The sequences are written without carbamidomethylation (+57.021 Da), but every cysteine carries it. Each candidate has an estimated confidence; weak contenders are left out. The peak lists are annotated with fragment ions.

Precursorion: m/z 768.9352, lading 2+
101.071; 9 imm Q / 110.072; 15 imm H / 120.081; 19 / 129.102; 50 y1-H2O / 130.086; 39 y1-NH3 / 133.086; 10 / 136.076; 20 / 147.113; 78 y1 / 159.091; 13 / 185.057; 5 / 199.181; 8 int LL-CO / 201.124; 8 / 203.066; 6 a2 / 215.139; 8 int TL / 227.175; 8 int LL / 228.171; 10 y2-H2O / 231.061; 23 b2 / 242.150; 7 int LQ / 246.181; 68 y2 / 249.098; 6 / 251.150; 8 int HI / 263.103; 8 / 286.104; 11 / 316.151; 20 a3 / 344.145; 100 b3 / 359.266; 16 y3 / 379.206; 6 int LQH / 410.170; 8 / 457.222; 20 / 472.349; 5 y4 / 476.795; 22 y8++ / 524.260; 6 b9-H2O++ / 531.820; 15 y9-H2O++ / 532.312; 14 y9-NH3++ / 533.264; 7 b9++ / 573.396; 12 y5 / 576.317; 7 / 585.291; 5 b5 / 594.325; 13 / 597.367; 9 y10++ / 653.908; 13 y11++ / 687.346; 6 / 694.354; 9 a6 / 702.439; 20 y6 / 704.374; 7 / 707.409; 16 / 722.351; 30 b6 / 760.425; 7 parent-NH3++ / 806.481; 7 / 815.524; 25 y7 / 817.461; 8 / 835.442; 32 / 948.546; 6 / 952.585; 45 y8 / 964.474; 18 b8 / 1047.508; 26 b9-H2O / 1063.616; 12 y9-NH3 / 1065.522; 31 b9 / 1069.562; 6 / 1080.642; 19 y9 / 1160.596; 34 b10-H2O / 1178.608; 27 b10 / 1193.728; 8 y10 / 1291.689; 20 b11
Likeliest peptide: DDLLQHIETLIVK
P(correct): 99%
Other candidates: n/a
Matched intensity: 80%

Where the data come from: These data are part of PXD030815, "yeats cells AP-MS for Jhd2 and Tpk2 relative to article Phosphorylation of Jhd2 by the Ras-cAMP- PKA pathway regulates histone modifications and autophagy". In terms of species, the sample is from Saccharomyces cerevisiae. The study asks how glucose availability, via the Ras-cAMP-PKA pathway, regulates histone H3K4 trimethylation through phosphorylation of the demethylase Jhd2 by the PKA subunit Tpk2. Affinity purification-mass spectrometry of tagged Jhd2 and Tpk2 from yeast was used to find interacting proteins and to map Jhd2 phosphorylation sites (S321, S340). Sample details: material: affinity-purified protein complexes from cell lysate; medium: YPD rich medium; time: grown to OD600 1.0; extract: anti-FLAG or IgG bead affinity purification, on-bead trypsin digest. Peptides were generated by digestion with trypsin. Recorded with HCD fragmentation (instrument: Q Exactive HF).